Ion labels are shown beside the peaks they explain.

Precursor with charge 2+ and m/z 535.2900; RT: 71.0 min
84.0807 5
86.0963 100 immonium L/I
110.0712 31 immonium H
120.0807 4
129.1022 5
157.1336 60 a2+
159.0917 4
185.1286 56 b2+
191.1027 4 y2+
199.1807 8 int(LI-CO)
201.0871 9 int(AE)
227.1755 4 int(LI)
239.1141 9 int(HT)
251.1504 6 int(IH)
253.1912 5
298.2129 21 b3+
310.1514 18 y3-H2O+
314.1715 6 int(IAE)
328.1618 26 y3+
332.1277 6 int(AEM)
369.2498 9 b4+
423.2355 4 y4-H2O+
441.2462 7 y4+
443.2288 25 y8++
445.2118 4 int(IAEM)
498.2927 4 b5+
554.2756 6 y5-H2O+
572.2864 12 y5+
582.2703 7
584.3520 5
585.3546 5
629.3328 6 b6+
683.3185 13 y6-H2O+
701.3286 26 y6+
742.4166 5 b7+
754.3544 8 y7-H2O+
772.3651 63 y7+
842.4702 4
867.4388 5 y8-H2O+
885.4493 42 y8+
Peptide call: ALIAEMIHTA [near certain, 99%]
Molecular formula: C47H80N12O14S; Calculated mass: 1068.5638 Da; Precursor error: +1.6 ppm; Explained intensity: 93%

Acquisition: This sample is of Homo sapiens origin. The peptides went into the measurement without being digested by a protease. MS/MS on Orbitrap Fusion, fragmentation by HCD.